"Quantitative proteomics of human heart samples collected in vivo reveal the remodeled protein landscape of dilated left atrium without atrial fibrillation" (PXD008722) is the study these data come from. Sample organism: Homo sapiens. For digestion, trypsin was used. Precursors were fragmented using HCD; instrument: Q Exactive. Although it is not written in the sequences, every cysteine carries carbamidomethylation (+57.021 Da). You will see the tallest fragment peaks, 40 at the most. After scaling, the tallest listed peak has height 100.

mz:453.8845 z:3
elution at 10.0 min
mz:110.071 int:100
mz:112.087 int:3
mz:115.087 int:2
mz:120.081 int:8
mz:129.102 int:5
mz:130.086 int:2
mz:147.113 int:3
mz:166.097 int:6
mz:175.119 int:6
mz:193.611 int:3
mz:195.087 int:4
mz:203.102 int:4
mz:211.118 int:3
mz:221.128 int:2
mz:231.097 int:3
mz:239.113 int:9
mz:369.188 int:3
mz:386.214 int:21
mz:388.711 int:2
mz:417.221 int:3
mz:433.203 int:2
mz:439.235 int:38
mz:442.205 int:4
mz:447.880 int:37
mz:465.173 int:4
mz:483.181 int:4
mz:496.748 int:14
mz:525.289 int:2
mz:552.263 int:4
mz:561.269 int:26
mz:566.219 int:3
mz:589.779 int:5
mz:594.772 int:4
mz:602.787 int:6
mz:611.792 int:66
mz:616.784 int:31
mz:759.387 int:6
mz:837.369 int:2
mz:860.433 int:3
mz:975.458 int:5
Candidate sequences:
* HTEN(+0.98)TFSRPGGR (99%)
PTMs: deamidation on N4 | Molecular formula: C56H86N20O20 | Precursor mass error: -0.8 ppm | Backbone bonds with an ion: 7 of 11 | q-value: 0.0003 | Protein: Caldesmon (CALD1, Q05682) | Measured neutral mass: 1358.632 Da | Order not shown by the fragments: F6-R8, P9-G11
Annotation: 110.071 = immonium H; 112.087 = immonium R-NH3; 120.081 = immonium F; 175.119 = y1; 193.611 = y4^2; 203.102 = int TE-CO; 211.118 = a2; 231.097 = int TE; 239.113 = b2; 369.188 = y4-NH3; 386.214 = y4; 388.711 = y7^2; 439.235 = y8^2; 447.880 = precursor-H2O^3; 465.173 = b4-H2O; 483.181 = b4; 496.748 = y9^2; 525.289 = y5-NH3; 552.263 = y10-H2O^2; 561.269 = y10^2; 566.219 = b5-H2O; 602.787 = y11-H2O^2; 611.792 = y11^2; 759.387 = y7-NH3; 860.433 = y8-NH3; 975.458 = y9-NH3